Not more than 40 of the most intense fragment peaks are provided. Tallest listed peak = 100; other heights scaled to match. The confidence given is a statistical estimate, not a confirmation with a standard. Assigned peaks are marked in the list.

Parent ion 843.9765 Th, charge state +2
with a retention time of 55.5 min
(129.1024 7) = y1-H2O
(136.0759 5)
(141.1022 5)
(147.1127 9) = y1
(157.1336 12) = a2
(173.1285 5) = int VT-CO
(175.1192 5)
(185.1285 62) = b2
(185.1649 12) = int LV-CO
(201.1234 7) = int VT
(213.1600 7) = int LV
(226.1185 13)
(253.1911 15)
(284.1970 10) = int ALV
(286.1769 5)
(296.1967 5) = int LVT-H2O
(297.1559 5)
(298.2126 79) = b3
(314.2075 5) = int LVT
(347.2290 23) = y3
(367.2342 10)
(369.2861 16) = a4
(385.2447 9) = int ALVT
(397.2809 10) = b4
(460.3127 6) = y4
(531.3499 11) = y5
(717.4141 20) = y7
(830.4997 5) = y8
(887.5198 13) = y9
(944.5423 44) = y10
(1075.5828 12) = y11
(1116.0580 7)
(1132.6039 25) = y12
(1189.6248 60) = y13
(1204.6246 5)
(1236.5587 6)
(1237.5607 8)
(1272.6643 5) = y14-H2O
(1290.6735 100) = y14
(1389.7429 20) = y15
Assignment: IALVTGGMGGLGEAISIK (99%)
Error: -0.1 ppm
Intensity explained: 87%
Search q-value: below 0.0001
Source protein: Acetoacetyl-CoA reductase (phbB, A0AAE5ZEB4)
Order not fixed by the main ion series: I1-A2, G12-E13, S16-I17

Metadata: The sample was obtained from Cupriavidus necator H16. Recorded for this sample: strain: H16 (DSM 428); genome: GCA_000009285.2; material: whole cells; setting: chemostat steady state; medium: minimal medium, ammonium limitation (fructose carbon source); dilution rate: 0.20 per hour. The peptides come from proteins digested with trypsin. Precursors were fragmented using HCD; instrument: Q Exactive HF.